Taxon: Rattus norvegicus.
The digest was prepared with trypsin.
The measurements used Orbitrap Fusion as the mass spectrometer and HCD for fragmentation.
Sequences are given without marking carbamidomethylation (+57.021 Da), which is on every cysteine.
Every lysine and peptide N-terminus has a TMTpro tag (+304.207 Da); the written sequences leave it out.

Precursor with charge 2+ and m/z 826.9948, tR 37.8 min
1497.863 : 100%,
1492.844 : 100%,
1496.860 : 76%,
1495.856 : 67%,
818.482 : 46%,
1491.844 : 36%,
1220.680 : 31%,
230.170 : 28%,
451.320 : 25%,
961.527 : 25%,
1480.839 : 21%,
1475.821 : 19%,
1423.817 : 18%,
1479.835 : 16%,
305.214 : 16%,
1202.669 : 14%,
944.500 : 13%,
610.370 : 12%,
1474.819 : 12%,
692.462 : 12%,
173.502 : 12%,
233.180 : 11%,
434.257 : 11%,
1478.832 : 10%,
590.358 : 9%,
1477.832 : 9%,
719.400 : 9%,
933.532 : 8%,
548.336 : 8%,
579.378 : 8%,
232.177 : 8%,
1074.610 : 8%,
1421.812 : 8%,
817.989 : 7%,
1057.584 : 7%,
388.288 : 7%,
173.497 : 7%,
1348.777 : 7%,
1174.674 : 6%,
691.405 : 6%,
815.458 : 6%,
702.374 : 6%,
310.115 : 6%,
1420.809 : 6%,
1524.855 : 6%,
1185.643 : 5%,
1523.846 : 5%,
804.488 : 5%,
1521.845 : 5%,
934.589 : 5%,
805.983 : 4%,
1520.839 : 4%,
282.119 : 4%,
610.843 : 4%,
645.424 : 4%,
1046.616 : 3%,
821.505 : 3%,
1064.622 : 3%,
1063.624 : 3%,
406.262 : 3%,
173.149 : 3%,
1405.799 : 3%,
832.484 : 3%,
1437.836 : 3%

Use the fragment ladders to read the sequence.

Precursor m/z 826.9948 at 2+ works out to 1651.975 Da neutral mass.

Series: y; read from: C-terminus; start: water plus a proton (19.018):
y1 451.320: +432.302 = K(+304.21)
y2 579.378: +128.058 = Q
y3 692.462: +113.084 = L/I
y4 821.505: +129.043 = E
y5 934.589: +113.084 = L/I
y6 1063.624: +129.035 = E
What remains between the final y ion and the whole peptide (MH+)? 589.36 = a mass that would fit E + R, or V + W, after taking off the terminal +304.21

b ladder, read from the N-terminal end, beginning with a proton (1.007):
b1 434.257: +433.250 = E with the terminal +304.21
b2 590.358: +156.101 = R
b3 719.400: +129.042 = E
b4 832.484: +113.084 = L/I
b5 961.527: +129.043 = E
b6 1074.610: +113.083 = L/I
b7 1202.669: +128.059 = Q
Step from the last b ion to MH+ less water: 432.30 = K(+304.21)

The matched sequence, ERELELQK, has a theoretical mass of 1651.975 Da. The ladders do not distinguish L from I.

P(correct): 99%
Annotated peaks: 305.214: whole tag, 406.262: a1, 434.257: b1, 451.320: y1, 579.378: y2, 590.358: b2, 610.370: y7^2, 691.405: a3, 692.462: y3, 702.374: b3-NH3, 719.400: b3, 804.488: a4, 815.458: b4-NH3, 817.989: precursor-H2O^2, 818.482: precursor-NH3^2, 821.505: y4, 832.484: b4, 933.532: a5, 934.589: y5, 944.500: b5-NH3, 961.527: b5, 1046.616: a6, 1057.584: b6-NH3, 1063.624: y6, 1064.622: y6+i, 1074.610: b6, 1174.674: a7, 1185.643: b7-NH3, 1202.669: b7